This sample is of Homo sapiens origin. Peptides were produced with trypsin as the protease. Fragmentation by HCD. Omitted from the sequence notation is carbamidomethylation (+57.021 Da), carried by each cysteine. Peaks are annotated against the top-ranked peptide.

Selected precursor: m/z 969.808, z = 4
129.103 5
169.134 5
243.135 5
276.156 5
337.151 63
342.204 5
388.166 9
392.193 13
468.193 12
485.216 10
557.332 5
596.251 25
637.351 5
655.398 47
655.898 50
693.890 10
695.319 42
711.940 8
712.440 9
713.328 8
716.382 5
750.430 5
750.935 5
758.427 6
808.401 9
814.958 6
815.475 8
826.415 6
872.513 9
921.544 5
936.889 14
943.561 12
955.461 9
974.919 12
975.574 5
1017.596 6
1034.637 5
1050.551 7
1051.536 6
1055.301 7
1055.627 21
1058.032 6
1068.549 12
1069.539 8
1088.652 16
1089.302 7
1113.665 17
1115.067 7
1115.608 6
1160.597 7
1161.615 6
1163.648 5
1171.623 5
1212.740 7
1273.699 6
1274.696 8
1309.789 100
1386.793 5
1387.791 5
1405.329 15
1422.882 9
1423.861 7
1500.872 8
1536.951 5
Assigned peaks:
- y1-18, 129.103
- internal LE, 243.135
- y2, 276.156
- b3-18, 337.151
- internal VLE, 342.204
- internal QMQ, 388.166
- b4-18, 468.193
- internal PQMQ, 485.216
- y10^2+, 557.332
- b5-18, 596.251
- y12^2+, 655.398
- y12^2+ isotope, 655.898
- b6-18, 695.319
- y13^2+, 711.940
- y13^2+ isotope, 712.440
- b6, 713.328
- b7-18, 808.401
- b7, 826.415
- y7, 872.513
- y25^3+, 936.889
- y8, 943.561
- b8, 955.461
- y27^3+, 1017.596
- y28^3+, 1055.301
- y28^3+ isotope, 1055.627
- b18^2+, 1058.032
- b9, 1068.549
- y10, 1113.665
- y11, 1212.740
- y12, 1309.789
- y13, 1422.882
Best hit: EPQMQVLELPYVNNKLSMIILLPVGIANLKQIEK - 0.90
Elemental formula: C177H299N43O49S2
Calculated mass: 3875.1668 Da
Bonds covered: 12 of 33
Protein: Serpin B11 (SERPINB11, Q96P15)
Residues: 228-261